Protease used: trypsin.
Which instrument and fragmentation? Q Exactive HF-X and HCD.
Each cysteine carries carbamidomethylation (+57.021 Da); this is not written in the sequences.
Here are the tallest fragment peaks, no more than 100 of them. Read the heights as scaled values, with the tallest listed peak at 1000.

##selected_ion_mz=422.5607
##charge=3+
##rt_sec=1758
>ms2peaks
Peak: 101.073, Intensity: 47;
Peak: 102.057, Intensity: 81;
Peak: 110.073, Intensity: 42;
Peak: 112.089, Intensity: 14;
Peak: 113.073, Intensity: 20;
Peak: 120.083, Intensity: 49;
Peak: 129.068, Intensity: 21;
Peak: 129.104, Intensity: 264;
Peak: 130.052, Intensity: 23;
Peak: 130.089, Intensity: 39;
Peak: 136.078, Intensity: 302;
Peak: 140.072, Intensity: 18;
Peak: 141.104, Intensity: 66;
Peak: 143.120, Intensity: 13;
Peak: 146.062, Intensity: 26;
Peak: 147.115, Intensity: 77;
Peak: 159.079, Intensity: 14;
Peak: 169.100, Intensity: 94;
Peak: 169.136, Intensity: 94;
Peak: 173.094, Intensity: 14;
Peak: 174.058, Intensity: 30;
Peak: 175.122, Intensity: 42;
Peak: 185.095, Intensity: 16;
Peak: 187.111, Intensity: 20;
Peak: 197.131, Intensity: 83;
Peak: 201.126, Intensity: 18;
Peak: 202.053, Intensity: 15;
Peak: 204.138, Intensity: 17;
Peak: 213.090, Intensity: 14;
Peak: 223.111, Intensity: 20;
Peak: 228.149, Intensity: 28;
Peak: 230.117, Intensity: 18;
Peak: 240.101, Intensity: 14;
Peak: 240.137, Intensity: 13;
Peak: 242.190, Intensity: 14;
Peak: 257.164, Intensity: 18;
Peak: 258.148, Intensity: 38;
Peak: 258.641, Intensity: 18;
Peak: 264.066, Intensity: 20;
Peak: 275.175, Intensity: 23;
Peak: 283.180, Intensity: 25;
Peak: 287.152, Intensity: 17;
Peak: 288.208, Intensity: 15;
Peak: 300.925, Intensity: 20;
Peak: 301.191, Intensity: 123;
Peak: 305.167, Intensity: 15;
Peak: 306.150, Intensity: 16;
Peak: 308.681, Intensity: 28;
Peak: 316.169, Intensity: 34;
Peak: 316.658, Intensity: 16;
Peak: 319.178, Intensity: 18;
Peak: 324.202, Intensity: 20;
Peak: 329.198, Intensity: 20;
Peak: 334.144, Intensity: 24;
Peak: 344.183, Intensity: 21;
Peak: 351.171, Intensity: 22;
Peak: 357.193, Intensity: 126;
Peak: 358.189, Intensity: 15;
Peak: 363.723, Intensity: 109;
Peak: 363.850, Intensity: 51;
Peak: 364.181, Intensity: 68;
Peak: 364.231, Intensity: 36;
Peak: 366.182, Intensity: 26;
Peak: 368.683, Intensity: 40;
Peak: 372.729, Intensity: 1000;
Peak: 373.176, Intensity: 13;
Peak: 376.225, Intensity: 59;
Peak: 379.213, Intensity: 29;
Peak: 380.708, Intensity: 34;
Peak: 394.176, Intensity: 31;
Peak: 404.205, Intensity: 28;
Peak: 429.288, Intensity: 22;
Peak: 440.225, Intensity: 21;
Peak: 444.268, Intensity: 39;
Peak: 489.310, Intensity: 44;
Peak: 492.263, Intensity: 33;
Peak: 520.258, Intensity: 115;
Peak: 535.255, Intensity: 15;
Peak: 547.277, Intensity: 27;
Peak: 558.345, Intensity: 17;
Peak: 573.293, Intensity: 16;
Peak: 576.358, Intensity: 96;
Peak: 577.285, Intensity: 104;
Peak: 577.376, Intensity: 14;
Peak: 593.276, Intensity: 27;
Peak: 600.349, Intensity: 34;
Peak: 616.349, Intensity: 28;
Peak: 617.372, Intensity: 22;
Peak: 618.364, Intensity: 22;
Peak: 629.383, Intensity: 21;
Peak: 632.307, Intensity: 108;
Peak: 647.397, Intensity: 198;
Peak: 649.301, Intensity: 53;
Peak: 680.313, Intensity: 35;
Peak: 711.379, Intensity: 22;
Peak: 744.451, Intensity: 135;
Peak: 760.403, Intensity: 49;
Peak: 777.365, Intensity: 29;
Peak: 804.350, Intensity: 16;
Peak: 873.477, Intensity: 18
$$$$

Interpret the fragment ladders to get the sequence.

The precursor ion (m/z 422.5607, charge 3+) has a neutral mass of 1264.660 Da.

The y series goes from the C-terminus, and its starting value is water plus a proton (19.018):
y1 147.115: +128.097 = K
y2 275.175: +128.060 = Q
y3 376.225: +101.050 = T
y4 489.310: +113.085 = L/I
y5 617.372: +128.062 = Q
MH+ minus the last y ion: 648.30 = unidentified residues

The b series goes from the N-terminus, and its starting value is a proton (1.007):
b2 228.149: +227.142 = a gap (could be A + R, or L/I + N, or Q + V, in either order)
b3 357.193: +129.044 = E
b4 520.258: +163.065 = Y
b5 649.301: +129.043 = E
b6 777.365: +128.064 = Q

From these steps alone: [227.142]EYEQLTQK. Mass does not tell L from I, so L stands for either.

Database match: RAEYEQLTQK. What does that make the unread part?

- RA: calculated 227.138, observed 227.142
The whole peptide comes to 1264.641 Da, against 1264.660 measured.

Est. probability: 99%
Fragment matches: 101.073 Q immonium, 102.057 E immonium, 112.089 R-NH3 immonium, 129.104 y1-H2O, 130.089 y1-NH3, 136.078 Y immonium, 147.115 y1, 228.149 b2, 257.164 y2-H2O, 258.148 y2-NH3, 275.175 y2, 329.198 a3, 357.193 b3, 376.225 y3, 489.310 y4, 492.263 a4, 520.258 b4, 600.349 y5-NH3, 617.372 y5, 649.301 b5, 777.365 b6
Further peaks fit a co-eluting peptide: VPAFKPGK [z=2] - 197.131 b2, 204.138 y2, 301.191 y3, 429.288 y4, 576.358 y5, 647.397 y6, 744.451 y7